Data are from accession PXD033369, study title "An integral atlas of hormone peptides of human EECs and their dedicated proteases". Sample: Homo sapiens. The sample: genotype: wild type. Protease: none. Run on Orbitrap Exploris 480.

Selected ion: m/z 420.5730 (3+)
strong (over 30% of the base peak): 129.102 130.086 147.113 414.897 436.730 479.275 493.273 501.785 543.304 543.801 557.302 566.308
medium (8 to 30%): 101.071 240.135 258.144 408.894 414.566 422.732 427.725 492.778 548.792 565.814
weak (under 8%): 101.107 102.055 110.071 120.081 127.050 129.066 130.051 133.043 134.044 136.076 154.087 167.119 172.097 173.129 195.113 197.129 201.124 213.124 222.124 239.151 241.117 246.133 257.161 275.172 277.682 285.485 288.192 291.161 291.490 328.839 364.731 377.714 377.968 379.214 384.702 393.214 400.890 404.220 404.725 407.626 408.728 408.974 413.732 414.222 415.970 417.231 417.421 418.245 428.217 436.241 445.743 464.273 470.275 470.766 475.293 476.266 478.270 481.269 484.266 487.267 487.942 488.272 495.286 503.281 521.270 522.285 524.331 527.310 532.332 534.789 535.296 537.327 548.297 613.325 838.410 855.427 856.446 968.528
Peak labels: 147.113 -> y1, 275.172 -> y2, 475.293 -> y4, 488.272 -> y8(2+), 277.682 -> b4(2+), 393.214 -> b6(2+), 436.730 -> b7(2+), 493.273 -> b8(2+), 557.302 -> b9(2+), 129.102 -> y1-H2O, 130.086 -> y1-NH3, 257.161 -> y2-H2O, 258.144 -> y2-NH3, 422.732 -> y7-H2O(2+), 537.327 -> b4-NH3, 384.702 -> b6-NH3(2+), 855.427 -> b7-NH3, 427.725 -> b7-H2O(2+), 428.217 -> b7-NH3(2+), 484.266 -> b8-H2O(2+), 548.297 -> b9-H2O(2+), 548.792 -> b9-NH3(2+), 101.071 -> a1, 414.566 -> precursor-H2O(3+), 414.897 -> precursor-NH3(3+), 173.129 -> int SI-CO, 201.124 -> int SI, 101.107 -> imm. K, 133.043 -> imm. C(cam)
Leading candidate: QRLRC[+57.0215]ASIQK
Estimated confidence: 99%
Molecular formula: C51H94N20O15S; Calculated monoisotopic mass: 1258.6928 Da; Mass error: +3.4 ppm; Backbone bonds with an ion: 6 of 9; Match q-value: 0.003; Protein match: Albumin (ALB, P02769); Observed mass: 1258.697 Da